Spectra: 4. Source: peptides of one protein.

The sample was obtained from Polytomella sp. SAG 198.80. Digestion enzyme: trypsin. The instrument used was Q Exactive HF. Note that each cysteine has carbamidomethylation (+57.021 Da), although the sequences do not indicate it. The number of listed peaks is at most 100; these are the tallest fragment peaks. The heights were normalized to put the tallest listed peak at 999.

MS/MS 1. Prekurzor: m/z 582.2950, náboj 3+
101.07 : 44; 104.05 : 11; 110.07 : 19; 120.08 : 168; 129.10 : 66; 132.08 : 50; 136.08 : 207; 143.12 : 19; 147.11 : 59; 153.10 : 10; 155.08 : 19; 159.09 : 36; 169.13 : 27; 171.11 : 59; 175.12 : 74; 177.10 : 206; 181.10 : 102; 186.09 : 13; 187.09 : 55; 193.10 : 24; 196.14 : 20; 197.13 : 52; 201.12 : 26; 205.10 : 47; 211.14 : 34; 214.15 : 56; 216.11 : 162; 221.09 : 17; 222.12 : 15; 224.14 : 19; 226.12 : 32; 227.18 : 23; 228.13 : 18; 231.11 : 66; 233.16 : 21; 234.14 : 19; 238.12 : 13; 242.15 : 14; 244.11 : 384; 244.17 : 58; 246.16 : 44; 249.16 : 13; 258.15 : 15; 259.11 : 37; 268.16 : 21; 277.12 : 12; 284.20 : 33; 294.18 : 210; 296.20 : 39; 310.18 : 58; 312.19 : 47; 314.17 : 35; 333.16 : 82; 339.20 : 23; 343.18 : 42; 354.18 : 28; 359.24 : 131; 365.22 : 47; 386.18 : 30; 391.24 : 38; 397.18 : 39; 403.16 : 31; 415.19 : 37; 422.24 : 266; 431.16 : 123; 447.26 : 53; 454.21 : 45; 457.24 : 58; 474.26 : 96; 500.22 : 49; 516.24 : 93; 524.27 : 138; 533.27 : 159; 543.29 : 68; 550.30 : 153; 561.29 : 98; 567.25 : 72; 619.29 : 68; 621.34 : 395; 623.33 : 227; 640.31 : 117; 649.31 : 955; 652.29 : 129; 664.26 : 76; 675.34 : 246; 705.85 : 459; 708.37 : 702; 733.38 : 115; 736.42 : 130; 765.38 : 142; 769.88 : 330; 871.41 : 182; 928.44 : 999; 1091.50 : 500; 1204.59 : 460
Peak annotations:
928.44: y9
708.37: y7
1091.50: y10
1204.59: y11
621.34: y6
244.11: b2
422.24: y4
294.18: y2
136.08: immonium Y
871.41: y8
120.08: immonium F
216.11: a2
533.27: y5-NH3
550.30: y5
129.10: y1-H2O
147.11: y1
197.13: internal VP
312.19: internal PTL
365.22: y3
101.07: immonium Q
343.18: b3
159.09: immonium W
169.13: internal VP-CO
193.10: internal YG-CO
221.09: internal YG
186.09: internal QG
Top hit: GWVPTLYGYSAQGAFK (very high, 99%)

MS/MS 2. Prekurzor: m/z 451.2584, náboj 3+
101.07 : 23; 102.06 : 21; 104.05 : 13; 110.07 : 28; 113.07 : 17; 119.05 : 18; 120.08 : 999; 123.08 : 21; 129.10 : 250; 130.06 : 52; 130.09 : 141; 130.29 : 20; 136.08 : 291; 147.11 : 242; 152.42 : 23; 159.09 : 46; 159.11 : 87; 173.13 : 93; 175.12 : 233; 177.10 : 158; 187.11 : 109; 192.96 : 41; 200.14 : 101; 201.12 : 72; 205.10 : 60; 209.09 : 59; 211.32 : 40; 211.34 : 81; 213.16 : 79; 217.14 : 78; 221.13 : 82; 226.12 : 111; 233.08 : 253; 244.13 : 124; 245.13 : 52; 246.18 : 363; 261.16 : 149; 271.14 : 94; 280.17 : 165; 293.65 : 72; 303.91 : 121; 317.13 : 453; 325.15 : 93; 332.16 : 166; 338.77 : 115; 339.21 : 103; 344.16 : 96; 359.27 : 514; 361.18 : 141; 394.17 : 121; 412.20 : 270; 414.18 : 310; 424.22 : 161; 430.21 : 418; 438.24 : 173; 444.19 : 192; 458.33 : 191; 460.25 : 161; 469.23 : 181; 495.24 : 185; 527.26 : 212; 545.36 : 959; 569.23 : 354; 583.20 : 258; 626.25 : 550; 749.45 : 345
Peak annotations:
120.08: immonium F
545.36: y5
359.27: y3
246.18: y2
749.45: y7
129.10: y1-H2O
147.11: y1
458.33: y4
332.16: b3
130.09: y1-NH3
217.14: a2
245.13: b2
Top hit: FPSIGTGFSVIVK (very high, 99%)

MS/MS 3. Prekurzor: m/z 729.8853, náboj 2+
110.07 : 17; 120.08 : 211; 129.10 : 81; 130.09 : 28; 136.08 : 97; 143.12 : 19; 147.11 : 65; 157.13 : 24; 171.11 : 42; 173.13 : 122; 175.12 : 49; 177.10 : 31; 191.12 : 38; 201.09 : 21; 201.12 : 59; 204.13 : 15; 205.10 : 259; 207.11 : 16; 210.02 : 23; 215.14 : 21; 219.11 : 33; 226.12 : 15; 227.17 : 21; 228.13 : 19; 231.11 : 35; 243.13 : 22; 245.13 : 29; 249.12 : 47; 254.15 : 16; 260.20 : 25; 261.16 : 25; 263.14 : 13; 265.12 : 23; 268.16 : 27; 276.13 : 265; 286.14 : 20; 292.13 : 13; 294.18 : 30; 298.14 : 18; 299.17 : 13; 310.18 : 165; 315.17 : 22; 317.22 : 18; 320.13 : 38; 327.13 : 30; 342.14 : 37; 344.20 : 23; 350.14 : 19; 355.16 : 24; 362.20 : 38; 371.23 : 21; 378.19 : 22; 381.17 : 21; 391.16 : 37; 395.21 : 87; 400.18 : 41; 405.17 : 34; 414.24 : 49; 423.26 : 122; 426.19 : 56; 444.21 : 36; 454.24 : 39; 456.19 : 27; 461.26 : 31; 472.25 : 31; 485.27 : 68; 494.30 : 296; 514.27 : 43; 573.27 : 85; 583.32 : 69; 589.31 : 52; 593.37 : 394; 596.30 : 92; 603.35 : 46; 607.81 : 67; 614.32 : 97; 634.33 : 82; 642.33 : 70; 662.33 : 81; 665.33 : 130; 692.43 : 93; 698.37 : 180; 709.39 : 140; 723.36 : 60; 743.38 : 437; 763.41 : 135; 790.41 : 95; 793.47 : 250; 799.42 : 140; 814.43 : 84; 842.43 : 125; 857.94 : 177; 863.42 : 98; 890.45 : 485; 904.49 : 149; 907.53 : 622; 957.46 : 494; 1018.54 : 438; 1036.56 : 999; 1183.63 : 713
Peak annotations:
1036.56: y9
1183.63: y10
907.53: y8
593.37: y5
494.30: y4
276.13: b3
205.10: b2
120.08: immonium F
310.18: y2
173.13: internal TV-CO
423.26: y3
136.08: immonium Y
692.43: y6
129.10: y1-H2O
583.32: y10-H2O++
147.11: y1
201.12: internal TV
414.24: internal NTVV
171.11: internal VA
191.12: internal AF-CO
391.16: internal FEN
444.21: internal ENTV
219.11: internal AF
177.10: a2
130.09: y1-NH3
315.17: internal NTV
371.23: internal TVVA
143.12: internal VA-CO
Top hit: FGAFENTVVALYK (very high, 99%)

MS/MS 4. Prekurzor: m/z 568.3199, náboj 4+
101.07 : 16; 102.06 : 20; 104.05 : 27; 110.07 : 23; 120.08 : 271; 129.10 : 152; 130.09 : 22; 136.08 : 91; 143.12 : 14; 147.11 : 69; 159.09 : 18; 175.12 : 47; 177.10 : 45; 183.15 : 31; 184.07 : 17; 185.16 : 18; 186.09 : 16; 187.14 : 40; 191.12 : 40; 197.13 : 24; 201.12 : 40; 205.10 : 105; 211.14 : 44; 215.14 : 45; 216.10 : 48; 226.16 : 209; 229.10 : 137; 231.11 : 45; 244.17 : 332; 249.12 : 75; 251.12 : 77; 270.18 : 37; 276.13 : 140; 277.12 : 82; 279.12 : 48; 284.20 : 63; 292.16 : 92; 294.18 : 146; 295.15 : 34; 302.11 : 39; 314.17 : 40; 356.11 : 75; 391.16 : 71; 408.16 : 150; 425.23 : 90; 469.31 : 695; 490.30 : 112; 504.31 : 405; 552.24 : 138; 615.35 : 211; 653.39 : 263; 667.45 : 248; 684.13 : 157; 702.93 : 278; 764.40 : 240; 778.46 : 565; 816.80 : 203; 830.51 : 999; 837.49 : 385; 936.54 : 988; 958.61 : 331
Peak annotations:
830.51: y7
469.31: y4
244.17: y2
958.61: y8
702.93: y12++
120.08: immonium F
667.45: y6
226.16: y2-H2O
129.10: y1-H2O
276.13: b3
552.24: b5
205.10: b2
136.08: immonium Y
391.16: internal FEN
147.11: y1
284.20: internal VAL
177.10: a2
130.09: y1-NH3
102.06: immonium E
Top hit: FGAFENTVVALYKYVVPKPK (very high, 99%)

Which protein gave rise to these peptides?
Mitochondrial phosphate carrier protein (PPAR00522_LOCUS16904, A0A7S0V9K2, Polytomella parva).

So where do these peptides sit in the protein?
FPSIGTGFSVIVK (86-98), GWVPTLYGYSAQGAFK (108-123), FGAFENTVVALYK (221-233), FGAFENTVVALYKYVVPKPK (221-240).

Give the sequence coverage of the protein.
In residues: 49 of 340, or 14%.